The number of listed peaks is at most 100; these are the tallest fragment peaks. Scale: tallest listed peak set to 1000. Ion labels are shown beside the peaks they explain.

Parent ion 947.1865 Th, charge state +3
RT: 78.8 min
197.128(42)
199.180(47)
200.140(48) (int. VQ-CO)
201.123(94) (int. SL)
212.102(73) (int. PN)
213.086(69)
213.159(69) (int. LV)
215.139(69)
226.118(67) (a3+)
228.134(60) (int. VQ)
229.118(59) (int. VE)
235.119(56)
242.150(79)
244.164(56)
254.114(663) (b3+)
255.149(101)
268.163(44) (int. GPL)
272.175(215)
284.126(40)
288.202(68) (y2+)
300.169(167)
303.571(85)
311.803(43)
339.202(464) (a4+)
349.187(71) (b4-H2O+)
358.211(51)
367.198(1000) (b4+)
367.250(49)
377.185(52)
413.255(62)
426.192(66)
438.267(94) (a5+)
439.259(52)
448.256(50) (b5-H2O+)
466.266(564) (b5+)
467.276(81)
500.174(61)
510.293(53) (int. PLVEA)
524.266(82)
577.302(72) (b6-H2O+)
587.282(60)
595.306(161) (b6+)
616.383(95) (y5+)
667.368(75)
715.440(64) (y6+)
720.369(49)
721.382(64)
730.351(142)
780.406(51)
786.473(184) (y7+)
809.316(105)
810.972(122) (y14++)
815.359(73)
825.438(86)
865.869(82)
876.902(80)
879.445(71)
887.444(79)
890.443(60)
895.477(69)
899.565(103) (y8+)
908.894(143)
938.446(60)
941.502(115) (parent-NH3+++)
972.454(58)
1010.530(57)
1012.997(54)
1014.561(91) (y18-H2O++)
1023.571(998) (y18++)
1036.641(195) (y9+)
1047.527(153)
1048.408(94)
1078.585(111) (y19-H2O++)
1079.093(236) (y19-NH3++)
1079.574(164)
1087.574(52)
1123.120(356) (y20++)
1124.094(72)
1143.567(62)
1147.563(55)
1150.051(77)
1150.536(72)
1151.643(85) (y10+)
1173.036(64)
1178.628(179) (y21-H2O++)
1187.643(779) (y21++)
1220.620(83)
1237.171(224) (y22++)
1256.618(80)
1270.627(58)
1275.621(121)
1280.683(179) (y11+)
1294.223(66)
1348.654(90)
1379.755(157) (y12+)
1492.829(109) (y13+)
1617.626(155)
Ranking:
* (+27.99)-AGPLVEAQPNVDKLVEDHLAVQSLIR [90%]
Formula: C125H207N35O40 | Theoretical neutral mass: 2838.5240 Da | Mass error: +4.8 ppm | Share of listed intensity explained: 64% | Bond coverage: 16 of 25

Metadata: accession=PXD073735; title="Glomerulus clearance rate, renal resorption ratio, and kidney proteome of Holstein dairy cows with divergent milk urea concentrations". The sample material stems from Bos taurus. Recorded for this sample: strain: German Holstein; material: kidney cortex and medulla; medium: total mixed ration, 15% crude protein. The peptides come from proteins digested with trypsin. What were the spectra measured on? Q Exactive HF.